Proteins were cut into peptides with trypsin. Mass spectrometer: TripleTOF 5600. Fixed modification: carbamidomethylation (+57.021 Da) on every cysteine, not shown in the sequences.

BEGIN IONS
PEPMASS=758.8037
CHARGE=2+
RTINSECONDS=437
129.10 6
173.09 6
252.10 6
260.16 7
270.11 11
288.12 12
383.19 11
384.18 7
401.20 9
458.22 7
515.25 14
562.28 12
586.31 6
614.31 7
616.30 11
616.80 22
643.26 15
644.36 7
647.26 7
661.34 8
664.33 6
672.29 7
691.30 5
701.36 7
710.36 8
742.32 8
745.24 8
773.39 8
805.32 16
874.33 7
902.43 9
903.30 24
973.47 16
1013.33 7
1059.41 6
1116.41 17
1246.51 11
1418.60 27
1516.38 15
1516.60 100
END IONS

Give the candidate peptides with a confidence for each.
[Acetyl]-ASSLGGVSADACS[Phospho]GR
Reliability: strong

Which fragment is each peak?
y8 (903.30) | y11 (1116.41) | y8-98 (805.32) | b6 (515.25) | b3 (288.12) | b3-18 (270.11) | b4-18 (383.19) | b4 (401.20) | y6 (745.24) | b7 (614.31) | b5 (458.22) | y6-98 (647.26) | b8 (701.36) | y10 (1059.41)

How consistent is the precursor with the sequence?
A theoretical m/z of 758.8085 puts the error at -6.4 ppm.